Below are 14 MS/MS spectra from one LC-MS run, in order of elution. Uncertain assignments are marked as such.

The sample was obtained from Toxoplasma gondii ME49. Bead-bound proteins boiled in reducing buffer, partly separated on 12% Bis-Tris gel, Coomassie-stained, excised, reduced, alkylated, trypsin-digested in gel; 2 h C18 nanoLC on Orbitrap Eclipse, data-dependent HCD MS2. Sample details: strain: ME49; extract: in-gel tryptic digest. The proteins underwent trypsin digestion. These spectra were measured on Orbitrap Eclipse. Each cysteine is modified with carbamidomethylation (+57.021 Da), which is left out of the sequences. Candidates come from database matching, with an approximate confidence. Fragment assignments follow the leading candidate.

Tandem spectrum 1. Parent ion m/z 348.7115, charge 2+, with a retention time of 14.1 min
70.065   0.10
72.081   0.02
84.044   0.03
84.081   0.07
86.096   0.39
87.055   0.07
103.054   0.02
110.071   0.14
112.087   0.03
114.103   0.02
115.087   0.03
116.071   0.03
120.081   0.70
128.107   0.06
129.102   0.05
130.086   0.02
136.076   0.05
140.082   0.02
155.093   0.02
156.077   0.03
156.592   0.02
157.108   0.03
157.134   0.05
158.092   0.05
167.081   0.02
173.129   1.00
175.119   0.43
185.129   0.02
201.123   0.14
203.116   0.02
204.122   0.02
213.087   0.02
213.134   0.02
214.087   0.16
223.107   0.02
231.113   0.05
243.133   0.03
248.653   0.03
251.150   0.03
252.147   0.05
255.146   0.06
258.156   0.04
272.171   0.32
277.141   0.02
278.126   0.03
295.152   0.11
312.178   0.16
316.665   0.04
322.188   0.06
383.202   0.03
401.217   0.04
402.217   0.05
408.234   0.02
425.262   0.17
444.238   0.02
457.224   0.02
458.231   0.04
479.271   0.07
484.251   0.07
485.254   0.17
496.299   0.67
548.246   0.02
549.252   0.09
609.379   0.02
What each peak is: y1 175.119, y2 272.171, y1-18 157.108, y1-17 158.092, y2-17 255.146, b5-18^2 204.122, imm(P) 70.065, imm(K-17) 84.081, imm(R-17) 112.087
ID: KPGAAPR [medium]
Precursor neutral mass: 695.408 Da

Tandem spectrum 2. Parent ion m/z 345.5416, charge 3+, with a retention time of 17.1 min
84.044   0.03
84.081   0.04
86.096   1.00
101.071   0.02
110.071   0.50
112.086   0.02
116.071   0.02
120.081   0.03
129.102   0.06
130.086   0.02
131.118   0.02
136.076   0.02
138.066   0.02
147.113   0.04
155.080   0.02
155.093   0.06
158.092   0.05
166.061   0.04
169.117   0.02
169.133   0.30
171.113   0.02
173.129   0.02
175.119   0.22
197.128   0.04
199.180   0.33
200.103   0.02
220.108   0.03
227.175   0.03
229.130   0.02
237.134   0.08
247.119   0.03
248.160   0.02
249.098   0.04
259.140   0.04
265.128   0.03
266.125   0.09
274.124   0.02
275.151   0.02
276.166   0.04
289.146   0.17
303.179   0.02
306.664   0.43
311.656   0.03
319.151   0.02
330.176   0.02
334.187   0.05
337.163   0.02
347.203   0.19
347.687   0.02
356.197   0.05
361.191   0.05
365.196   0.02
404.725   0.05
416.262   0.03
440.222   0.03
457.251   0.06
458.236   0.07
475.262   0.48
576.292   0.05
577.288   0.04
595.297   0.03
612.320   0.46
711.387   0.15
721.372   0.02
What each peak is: y1 175.119, y2 276.166, y3 347.203, y4 475.262, y5 612.320, y5^2 306.664, y6 711.387, y6^2 356.197, y7^2 404.725, b2 227.175, y1-17 158.092, y2-17 259.140, y3-17 330.176, y4-18 457.251, y4-17 458.236, y4-18^2 229.130, y5-17 595.297, y6-17^2 347.687, a2 199.180, internal PV-28 169.133, internal PV 197.128, internal QA 200.103, internal VH 237.134, internal HQ 266.125, internal PVH 334.187, internal HQA 337.163, imm(Q-17) 84.044, imm(L/I) 86.096, imm(Q) 101.071, imm(H) 110.071, imm(R-17) 112.086
ID: LLPVHQATR [high]
Error: -0.3 ppm | Precursor neutral mass: 1033.603 Da

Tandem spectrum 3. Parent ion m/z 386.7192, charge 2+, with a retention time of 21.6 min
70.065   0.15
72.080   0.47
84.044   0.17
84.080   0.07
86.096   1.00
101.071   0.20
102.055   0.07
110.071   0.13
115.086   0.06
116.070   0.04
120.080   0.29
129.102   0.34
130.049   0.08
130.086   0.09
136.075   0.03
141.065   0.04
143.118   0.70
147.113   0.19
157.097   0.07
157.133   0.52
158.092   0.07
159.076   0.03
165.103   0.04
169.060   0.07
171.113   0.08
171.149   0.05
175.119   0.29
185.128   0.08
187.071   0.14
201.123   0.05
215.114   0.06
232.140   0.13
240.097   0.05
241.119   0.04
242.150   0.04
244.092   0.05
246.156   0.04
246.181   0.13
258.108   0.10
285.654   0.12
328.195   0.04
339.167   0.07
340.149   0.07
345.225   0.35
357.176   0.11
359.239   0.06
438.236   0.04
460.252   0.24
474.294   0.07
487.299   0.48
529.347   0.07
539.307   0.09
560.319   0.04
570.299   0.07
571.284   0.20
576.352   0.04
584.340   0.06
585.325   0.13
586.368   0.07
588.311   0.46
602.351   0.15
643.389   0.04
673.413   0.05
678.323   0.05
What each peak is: y1 175.119, y2 232.140, y3 345.225, y4 460.252, y5 588.311, b2 185.128, y1-17 158.092, y2-17 215.114, y3-17 328.195, y5-18 570.299, y5-17 571.284, y5-18^2 285.654, a2 157.133, internal LQD 357.176, imm(Q-17) 84.044, imm(L/I) 86.096, imm(Q) 101.071
ID: ALQDLGR [high]
Error: -0.1 ppm | Precursor neutral mass: 771.424 Da

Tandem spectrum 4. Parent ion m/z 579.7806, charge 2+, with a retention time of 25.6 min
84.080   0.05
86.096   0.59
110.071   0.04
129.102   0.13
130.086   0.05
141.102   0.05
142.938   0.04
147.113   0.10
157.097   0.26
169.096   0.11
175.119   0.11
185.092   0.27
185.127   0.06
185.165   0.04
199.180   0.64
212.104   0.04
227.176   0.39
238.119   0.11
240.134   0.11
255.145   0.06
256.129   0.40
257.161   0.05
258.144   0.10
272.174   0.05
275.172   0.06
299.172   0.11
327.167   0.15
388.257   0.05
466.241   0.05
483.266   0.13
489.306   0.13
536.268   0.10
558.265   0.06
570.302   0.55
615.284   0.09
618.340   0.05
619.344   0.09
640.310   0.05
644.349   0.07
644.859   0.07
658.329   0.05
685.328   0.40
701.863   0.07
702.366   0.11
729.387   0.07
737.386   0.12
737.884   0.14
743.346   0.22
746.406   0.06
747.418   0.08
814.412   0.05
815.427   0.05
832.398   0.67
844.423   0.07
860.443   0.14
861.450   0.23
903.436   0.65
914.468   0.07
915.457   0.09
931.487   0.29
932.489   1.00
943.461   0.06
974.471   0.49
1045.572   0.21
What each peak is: y1 175.119, y2 272.174, y4 483.266, y5 570.302, y6 685.328, y7 832.398, y8 903.436, y9 974.471, y10^2 536.268, b2 185.092, b3 256.129, b4 327.167, y2-17 255.145, y4-17 466.241, b3-18 238.119, a2 157.097, a4 299.172, internal PA-28 141.102, internal PA 169.096, internal PN 212.104, internal PAA 240.134
ID: SPAAFDSPNPR [high]
Error: +0.1 ppm | Precursor neutral mass: 1157.547 Da
Probably mixed in: ILANQETLQK (2+, m/z 579.33): y1 147.113, b2 227.176, y2 275.172, y3 388.257, y4 489.306, y6 746.406, y8 931.487

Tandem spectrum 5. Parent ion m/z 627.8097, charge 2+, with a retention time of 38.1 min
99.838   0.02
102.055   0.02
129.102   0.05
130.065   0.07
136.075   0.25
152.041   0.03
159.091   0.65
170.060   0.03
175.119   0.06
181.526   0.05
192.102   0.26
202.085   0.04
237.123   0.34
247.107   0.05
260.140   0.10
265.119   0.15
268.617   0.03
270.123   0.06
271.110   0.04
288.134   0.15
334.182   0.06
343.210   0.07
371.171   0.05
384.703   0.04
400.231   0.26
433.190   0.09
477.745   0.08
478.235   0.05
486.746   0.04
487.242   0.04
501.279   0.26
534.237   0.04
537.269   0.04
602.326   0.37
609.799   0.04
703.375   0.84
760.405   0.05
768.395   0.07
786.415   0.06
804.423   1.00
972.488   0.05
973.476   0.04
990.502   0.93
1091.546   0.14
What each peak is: y1 175.119, y3 343.210, y4 400.231, y5 501.279, y6 602.326, y7 703.375, y8 804.423, y9 990.502, y10 1091.546, b2 265.119, y8-18 786.415, y9-18 972.488, y9-17 973.476, y9-18^2 486.746, y9-17^2 487.242, y10-18^2 537.269, b2-18 247.107, b3-18 433.190, b4-18 534.237, a2 237.123, internal TW-28 260.140, internal TW-18 270.123, internal TW 288.134, imm(Y) 136.075, imm(W) 159.091
ID: YTWTTTTGPAR [high]
Error: +0.6 ppm | Precursor neutral mass: 1253.605 Da

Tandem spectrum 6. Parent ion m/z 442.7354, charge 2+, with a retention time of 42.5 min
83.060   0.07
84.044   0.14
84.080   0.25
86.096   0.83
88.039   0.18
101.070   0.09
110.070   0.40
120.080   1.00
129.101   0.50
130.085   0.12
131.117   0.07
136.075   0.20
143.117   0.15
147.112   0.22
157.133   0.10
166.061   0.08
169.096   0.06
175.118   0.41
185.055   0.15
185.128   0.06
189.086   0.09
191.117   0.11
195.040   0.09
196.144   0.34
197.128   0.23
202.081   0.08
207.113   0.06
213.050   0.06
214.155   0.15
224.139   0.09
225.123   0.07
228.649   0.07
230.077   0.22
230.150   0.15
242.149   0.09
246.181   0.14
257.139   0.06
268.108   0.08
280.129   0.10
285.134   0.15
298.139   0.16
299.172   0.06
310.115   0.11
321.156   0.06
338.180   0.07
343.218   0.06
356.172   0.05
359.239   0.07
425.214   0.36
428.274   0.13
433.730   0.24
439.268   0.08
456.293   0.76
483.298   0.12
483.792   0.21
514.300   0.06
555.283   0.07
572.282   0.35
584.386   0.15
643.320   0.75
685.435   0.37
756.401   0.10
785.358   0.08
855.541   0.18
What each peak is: y1 175.118, y2 338.180, y3 425.214, y4 572.282, y5 643.320, y6 756.401, b2 242.149, y2-17 321.156, b2-18 224.139, b2-17 225.123, a1 101.070, a2 214.155, p-18^2 433.730, imm(Q-17) 84.044, imm(L/I) 86.096, imm(F) 120.080, imm(Y) 136.075
ID: QLAFSYR [high]
Error: +1.2 ppm | Precursor neutral mass: 883.456 Da

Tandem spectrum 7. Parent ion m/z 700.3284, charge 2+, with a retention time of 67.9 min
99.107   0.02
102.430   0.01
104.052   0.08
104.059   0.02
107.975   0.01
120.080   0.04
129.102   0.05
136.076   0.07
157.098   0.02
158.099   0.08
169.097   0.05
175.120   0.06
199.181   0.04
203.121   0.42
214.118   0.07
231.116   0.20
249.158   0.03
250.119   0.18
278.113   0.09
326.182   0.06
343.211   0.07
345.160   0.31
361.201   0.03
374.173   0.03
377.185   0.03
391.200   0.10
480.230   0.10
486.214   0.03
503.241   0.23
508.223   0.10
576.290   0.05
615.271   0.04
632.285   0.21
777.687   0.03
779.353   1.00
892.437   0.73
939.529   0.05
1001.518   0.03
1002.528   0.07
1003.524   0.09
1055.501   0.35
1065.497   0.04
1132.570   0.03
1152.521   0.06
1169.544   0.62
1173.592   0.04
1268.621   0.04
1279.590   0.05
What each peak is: y1 175.120, y3 343.211, y4 503.241, y5 632.285, y6 779.353, y7 892.437, y8 1055.501, y9 1169.544, y10 1268.621, b2 231.116, b3 345.160, b4 508.223, y3-17 326.182, y4-17 486.214, y9-17 1152.521, a2 203.121, a4 480.230, internal PA 169.097, internal VN 214.118, internal NY-28 250.119, internal NY 278.113, internal VNY 377.185, internal NYI 391.200, imm(M) 104.052, imm(F) 120.080, imm(Y) 136.076
ID: MVNYIFECPAR [high]
Error: -0.1 ppm | Precursor neutral mass: 1398.642 Da

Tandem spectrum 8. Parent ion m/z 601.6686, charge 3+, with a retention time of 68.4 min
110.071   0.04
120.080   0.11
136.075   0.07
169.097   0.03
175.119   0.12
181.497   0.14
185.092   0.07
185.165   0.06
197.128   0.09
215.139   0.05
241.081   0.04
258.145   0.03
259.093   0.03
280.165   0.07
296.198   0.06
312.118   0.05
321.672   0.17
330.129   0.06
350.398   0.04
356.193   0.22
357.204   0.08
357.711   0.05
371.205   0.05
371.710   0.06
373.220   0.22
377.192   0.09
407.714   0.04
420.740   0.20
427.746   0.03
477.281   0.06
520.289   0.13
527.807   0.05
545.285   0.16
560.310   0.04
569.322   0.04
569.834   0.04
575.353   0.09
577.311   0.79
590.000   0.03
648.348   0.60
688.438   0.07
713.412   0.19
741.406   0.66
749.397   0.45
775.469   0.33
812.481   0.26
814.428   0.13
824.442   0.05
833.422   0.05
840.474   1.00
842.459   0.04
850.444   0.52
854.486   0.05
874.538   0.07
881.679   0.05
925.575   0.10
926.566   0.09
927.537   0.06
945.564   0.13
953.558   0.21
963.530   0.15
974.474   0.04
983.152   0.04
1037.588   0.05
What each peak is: y1 175.119, y3 373.220, y4 520.289, y5 577.311, y6 648.348, y7 749.397, y8 850.444, y9 963.530, b3 377.192, b5 545.285, b6^2 321.672, b7 741.406, b7^2 371.205, b8 840.474, b8^2 420.740, b9 953.558, b9^2 477.281, b10^2 527.807, y3-17 356.193, y8-17 833.422, b10-17 1037.588, b11-18^2 569.322, a7 713.412, a8 812.481, internal PA 169.097, internal PV 197.128, internal LT 215.139, internal PVV 296.198, imm(F) 120.080, imm(Y) 136.075
ID: GYRPAPVVLTTAGFPTR [high]
Error: +0.0 ppm | Precursor neutral mass: 1801.984 Da

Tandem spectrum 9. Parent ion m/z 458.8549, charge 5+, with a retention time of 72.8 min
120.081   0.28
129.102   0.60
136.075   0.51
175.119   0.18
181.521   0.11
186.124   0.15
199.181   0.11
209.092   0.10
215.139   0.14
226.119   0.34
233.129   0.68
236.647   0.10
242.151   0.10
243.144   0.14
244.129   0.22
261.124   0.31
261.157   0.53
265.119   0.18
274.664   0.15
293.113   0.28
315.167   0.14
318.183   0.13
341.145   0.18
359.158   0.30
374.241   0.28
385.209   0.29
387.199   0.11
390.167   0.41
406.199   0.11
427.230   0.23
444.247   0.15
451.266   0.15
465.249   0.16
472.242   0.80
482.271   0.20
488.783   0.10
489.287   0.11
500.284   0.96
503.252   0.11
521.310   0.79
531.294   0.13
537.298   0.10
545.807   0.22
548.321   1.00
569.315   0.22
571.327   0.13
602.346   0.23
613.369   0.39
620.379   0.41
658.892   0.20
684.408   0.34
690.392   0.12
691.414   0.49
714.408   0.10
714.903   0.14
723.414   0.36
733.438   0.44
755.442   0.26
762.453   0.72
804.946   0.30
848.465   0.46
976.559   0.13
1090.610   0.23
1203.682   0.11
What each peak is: y1 175.119, y3 451.266, y4 548.321, y4^2 274.664, y6 733.438, y7 848.465, y8 976.559, y8^2 488.783, y9 1090.610, y9^2 545.807, y10 1203.682, y10^2 602.346, y11^2 658.892, y12^2 723.414, y13^2 804.946, y14^3 569.315, b2 244.129, b3 359.158, b4 472.242, y4-17 531.294, y9-17^2 537.298, y12-18^2 714.408, y12-17^2 714.903, b2-18 226.119, b3-18 341.145, a4 444.247, internal PY-28 233.129, internal PY 261.124, internal YE-28 265.119, internal YE 293.113, internal PYE 390.167, internal YEI 406.199, internal LPYE 503.252, imm(Y) 136.075, y8^2 iso1 489.287
ID: DKDLLPYEIINKDGKPYIR [high]
Error: +0.5 ppm | Precursor neutral mass: 2289.238 Da
Probably mixed in: GKGGSIIAAVFLNK (3+, m/z 458.94): b2 186.124, b3 243.144, y2 261.157, y3 374.241, b5 387.199, b6 500.284, y4 521.310, b7 613.369, y5 620.379, b8 684.408, y6 691.414, b9 755.442, y7 762.453

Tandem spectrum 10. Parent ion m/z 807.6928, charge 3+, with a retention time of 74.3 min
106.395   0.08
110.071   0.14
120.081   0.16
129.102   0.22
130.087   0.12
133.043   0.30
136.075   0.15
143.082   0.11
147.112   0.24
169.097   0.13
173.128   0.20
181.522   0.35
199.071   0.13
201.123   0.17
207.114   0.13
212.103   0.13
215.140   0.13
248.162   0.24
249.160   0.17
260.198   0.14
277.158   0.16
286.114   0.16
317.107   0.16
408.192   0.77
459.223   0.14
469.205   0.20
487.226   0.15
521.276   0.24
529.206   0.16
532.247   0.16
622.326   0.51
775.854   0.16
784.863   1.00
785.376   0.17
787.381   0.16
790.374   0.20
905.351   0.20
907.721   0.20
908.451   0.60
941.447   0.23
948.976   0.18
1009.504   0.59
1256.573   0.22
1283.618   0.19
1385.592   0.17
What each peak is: y1 147.112, y2 248.162, y3 408.192, y4 521.276, y5 622.326, y8 908.451, y9 1009.504, y11 1256.573, y12 1385.592, b4 317.107, y1-18 129.102, y1-17 130.087, y7-17 790.374, y14-17^2 784.863, b6-18 469.205, b10-18 905.351, internal SI-28 173.128, internal SI 201.123, internal TI 215.140, imm(F) 120.081, imm(C(cam)) 133.043
ID: GGSDGLDSFSIESCTTGQTICTK [fairly high]
Error: +3.9 ppm | Precursor neutral mass: 2420.057 Da

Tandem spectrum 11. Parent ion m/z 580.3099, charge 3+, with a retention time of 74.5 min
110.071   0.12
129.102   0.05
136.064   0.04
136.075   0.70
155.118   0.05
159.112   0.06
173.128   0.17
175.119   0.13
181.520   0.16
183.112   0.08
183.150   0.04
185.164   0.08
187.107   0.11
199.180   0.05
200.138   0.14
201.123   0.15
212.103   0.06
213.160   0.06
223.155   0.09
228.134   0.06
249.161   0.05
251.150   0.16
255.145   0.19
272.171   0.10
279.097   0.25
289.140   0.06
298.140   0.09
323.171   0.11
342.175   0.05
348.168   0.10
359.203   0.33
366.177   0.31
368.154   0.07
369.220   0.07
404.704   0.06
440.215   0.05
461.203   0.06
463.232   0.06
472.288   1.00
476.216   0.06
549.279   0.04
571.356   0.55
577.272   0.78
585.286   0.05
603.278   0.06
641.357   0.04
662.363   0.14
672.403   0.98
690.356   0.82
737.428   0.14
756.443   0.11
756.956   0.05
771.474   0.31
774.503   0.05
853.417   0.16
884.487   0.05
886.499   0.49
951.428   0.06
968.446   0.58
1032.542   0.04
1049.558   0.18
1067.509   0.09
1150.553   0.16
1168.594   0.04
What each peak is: y1 175.119, y2 272.171, y3 359.203, y4 472.288, y5 571.356, y6 672.403, y7 771.474, y8 886.499, y9 1049.558, b2 251.150, b3 366.177, b4 463.232, b5 577.272, b5^2 289.140, b6 690.356, b7 853.417, b8 968.446, b9 1067.509, y2-17 255.145, y3-17 342.175, y4-17^2 228.134, y9-17 1032.542, b3-18 348.168, b8-17 951.428, b8-17^2 476.216, b10-18 1150.553, a2 223.155, a5 549.279, a6 662.363, internal VT-28 173.128, internal VT-18 183.112, internal VI-28 185.164, internal VT 201.123, internal PN 212.103, internal VI 213.160, internal YD 279.097, internal LDPN 440.215, internal PNIYD 603.278, imm(H) 110.071, imm(Y) 136.075
ID: HLDPNIYDVTVISPR [high]
Error: +1.7 ppm | Precursor neutral mass: 1737.908 Da

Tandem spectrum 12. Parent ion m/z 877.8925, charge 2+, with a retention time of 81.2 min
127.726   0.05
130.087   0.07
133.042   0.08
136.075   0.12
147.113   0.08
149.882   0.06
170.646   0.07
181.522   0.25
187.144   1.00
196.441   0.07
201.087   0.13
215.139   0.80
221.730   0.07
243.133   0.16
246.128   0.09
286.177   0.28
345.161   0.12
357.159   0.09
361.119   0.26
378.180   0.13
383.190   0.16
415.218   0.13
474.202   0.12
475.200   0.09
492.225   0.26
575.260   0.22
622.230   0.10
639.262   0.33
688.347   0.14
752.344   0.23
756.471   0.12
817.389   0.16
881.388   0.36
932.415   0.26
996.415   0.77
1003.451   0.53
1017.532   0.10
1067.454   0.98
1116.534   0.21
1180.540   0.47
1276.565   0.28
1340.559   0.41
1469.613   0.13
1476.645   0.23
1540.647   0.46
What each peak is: y1 147.113, y3 378.180, y4 492.225, y5 639.262, y6 752.344, y7 881.388, y8 996.415, y9 1067.454, y10 1180.540, y11 1340.559, y12 1469.613, y13 1540.647, b2 215.139, b3 286.177, b4 415.218, b9 1003.451, b10 1116.534, y1-17 130.087, y4-17 475.200, y5-64 575.260, y5-17 622.230, y6-64 688.347, y7-64 817.389, y8-64 932.415, y11-64 1276.565, y13-64 1476.645, a2 187.144, internal AE 201.087, internal EI 243.133, internal CLA 345.161, internal AEC 361.119, internal IAEC 474.202, imm(C(cam)) 133.042
ID: TIAECLADEIM[+15.9949]NCAK [high]
Error: +1.1 ppm | Precursor neutral mass: 1753.770 Da

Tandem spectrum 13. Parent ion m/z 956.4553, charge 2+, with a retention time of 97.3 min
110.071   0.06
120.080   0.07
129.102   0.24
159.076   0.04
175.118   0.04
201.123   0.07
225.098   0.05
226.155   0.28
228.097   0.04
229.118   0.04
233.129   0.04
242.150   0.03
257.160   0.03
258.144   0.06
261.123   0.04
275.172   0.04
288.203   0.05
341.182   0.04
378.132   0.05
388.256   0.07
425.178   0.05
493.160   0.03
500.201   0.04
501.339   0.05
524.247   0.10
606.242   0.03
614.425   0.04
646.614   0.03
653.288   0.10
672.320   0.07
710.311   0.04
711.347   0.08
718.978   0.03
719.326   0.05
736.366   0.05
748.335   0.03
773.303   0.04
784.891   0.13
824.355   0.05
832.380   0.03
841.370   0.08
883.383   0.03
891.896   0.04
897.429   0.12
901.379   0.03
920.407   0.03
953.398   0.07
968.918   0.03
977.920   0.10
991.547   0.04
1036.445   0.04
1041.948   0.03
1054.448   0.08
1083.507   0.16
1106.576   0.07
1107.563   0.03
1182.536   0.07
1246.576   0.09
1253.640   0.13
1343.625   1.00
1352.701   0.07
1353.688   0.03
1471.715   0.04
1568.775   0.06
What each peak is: y1 175.118, y2 288.203, y5 711.347, y6 897.429, y7 1083.507, y8 1246.576, y9 1343.625, y9^2 672.320, y10 1471.715, y10^2 736.366, y11 1568.775, y11^2 784.891, b2 229.118, b11^2 748.335, a2 201.123, internal PK 226.155, internal PY-28 233.129, internal PY 261.123, internal DPK 341.182
ID: DLDPKPYWWYMELR [high]
Error: -3.4 ppm | Precursor neutral mass: 1910.896 Da
Probably mixed in: HSEAVEGNETKPTDGETGDQASASAVFDDFDLLLQK (4+, m/z 956.20): b2 225.098, y2 275.172, y3 388.256, b4 425.178, y4 501.339, b5 524.247, y5 614.425, b6 653.288, b7 710.311, b8 824.355, b9 953.398, y8 991.547, b10 1054.448, y9 1106.576, b11 1182.536, y10 1253.640, y11 1352.701

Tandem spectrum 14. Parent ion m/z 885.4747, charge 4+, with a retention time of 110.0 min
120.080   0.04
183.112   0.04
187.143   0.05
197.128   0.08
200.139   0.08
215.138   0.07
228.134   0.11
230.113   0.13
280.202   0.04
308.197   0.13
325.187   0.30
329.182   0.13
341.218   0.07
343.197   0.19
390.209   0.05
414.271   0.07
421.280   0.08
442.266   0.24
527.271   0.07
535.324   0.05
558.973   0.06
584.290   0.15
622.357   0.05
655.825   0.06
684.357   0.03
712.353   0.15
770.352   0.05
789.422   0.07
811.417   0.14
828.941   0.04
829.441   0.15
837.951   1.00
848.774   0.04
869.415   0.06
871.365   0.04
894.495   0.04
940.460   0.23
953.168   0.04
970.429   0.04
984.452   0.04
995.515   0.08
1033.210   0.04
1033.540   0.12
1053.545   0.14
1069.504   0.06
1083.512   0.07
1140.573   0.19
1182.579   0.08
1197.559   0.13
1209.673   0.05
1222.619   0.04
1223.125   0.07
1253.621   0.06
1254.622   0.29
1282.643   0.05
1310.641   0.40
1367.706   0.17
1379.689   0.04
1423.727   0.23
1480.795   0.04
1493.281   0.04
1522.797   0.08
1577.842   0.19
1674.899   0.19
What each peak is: y3 390.209, y4 527.271, y5 584.290, y6 712.353, y7 811.417, y8 940.460, y9 1053.545, y10 1140.573, y11 1254.622, y12 1367.706, y12^2 684.357, y13 1480.795, y14 1577.842, y14^2 789.422, y15 1674.899, y15^2 837.951, y15^3 558.973, y16^2 894.495, y21^2 1222.619, y27^3 995.515, y28^3 1033.210, b2 215.138, b3 343.197, b4 442.266, y15-18^2 828.941, y15-17^2 829.441, b2-18 197.128, b3-18 325.187, a2 187.143, a4 414.271, internal QV-28 200.139, internal QV 228.134, internal TQ 230.113, internal LPP 308.197, internal TQV 329.182, internal QVI 341.218, internal LPPI 421.280, internal PPILN 535.324, internal PPILNS 622.357, imm(F) 120.080, y28^3 iso1 1033.540, y21^2 iso1 1223.125
ID: ITQVIGAVVDVHFDEQLPPILNSLEVQGHTNR [high]
Error: +3.3 ppm | Precursor neutral mass: 3537.870 Da